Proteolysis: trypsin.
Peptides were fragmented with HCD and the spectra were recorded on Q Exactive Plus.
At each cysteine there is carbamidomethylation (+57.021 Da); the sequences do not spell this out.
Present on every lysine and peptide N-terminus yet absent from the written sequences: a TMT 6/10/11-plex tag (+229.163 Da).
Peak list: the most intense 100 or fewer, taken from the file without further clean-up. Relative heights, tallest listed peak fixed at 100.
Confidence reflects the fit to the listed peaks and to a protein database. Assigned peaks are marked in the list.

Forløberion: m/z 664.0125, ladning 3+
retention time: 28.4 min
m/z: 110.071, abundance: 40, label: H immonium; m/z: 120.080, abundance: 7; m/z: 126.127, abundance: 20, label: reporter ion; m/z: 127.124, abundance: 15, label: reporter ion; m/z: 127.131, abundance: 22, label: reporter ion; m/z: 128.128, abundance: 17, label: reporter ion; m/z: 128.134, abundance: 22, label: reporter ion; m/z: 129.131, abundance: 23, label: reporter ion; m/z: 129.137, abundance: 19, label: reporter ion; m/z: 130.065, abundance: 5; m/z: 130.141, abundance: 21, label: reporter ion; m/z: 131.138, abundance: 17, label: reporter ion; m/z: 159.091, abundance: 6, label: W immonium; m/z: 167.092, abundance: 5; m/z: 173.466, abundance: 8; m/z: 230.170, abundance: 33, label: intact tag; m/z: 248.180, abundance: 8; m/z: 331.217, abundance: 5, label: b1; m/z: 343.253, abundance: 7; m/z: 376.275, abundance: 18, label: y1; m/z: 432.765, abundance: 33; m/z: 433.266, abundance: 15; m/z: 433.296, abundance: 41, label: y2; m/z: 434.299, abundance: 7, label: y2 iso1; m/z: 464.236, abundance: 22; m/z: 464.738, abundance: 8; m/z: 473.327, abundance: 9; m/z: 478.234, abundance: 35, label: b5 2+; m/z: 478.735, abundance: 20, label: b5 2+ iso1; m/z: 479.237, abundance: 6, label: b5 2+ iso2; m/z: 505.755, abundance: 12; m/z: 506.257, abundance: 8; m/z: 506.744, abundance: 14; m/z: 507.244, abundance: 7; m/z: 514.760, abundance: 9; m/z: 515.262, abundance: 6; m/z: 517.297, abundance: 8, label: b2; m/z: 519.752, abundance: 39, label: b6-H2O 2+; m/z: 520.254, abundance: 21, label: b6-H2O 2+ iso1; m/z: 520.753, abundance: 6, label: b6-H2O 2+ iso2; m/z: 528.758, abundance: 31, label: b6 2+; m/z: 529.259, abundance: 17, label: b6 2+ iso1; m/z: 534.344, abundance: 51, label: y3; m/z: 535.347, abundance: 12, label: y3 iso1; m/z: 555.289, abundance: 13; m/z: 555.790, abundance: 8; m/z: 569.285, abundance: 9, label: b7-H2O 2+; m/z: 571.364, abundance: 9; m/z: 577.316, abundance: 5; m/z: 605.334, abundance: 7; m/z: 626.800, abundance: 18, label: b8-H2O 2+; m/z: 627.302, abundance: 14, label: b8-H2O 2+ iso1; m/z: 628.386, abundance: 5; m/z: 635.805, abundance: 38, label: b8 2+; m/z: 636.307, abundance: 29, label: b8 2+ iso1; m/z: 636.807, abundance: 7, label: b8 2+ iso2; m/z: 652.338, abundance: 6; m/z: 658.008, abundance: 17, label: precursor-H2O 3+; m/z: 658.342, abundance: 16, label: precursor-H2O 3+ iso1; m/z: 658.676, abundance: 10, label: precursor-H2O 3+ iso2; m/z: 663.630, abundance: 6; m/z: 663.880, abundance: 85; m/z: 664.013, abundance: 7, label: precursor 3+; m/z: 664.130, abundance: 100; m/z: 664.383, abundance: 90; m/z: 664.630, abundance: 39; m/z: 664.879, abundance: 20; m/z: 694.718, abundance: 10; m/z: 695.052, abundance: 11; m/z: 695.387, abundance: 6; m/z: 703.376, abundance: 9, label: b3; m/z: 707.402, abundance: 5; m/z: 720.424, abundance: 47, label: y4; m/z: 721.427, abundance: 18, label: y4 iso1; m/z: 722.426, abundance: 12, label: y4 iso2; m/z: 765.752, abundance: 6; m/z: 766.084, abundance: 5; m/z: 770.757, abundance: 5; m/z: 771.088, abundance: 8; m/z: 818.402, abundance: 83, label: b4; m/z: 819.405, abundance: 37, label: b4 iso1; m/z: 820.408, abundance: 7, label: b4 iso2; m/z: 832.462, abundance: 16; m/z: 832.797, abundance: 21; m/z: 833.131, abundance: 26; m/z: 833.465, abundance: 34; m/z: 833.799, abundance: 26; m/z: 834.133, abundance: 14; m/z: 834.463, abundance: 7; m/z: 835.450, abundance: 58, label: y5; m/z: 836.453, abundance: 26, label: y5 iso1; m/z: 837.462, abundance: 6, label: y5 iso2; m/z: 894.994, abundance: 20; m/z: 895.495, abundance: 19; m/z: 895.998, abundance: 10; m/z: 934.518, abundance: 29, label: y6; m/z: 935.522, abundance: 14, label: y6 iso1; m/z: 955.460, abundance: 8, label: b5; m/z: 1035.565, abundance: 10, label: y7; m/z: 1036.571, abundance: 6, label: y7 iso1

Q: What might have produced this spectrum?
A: TWWDHTVDWTGK 99%

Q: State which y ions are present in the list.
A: y1, y2, y3, y4, y5, y6 and y7.

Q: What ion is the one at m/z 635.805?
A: The peak at m/z 635.805 is assigned to b8 2+, which represents the first 8 residues (TWWDHTVD), charge 2+.